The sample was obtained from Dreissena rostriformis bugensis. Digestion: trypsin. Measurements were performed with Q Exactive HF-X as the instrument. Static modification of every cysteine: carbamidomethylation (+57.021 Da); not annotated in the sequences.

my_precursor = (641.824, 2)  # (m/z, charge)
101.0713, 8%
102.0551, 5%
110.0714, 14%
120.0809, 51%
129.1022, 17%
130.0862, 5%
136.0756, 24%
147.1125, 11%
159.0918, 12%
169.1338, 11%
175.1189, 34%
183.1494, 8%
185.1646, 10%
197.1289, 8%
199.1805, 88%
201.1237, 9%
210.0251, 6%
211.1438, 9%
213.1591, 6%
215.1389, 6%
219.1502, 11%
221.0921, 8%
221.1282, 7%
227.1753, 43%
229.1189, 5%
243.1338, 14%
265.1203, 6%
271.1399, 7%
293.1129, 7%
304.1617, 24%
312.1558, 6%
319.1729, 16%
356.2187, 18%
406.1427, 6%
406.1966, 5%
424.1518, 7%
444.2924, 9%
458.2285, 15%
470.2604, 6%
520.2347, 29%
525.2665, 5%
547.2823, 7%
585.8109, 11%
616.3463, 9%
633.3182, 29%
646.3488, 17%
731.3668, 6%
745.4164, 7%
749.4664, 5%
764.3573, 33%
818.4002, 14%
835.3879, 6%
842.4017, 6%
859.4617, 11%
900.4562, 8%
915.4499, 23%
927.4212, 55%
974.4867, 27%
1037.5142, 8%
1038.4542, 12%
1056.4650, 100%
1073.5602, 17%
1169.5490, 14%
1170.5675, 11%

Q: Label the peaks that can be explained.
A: imm(E) (102.0551); imm(Y) (136.0756); y1 (175.1189); a2 (199.1805); internal IS (201.1237); internal IE-CO (215.1389); b2 (227.1753); internal IE (243.1338); internal EY-CO (265.1203); internal EY (293.1129); y2 (304.1617); b3 (356.2187); internal EYM-H2O (406.1427); internal IEY (406.1966); internal EYM (424.1518); y4 (520.2347); y5 (633.3182); y6 (764.3573); y7 (927.4212); y8-H2O (1038.4542); y8 (1056.4650); y9 (1169.5490)

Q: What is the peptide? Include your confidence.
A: IIEYMISEER
Reliability: 0.99
Next best: n/a

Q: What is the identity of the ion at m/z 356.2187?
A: m/z 356.2187 is identified as b3, representing the first 3 residues (IIE), charge 1+.

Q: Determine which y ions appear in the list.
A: y1, y2, y4, y5, y6, y7, y8 and y9.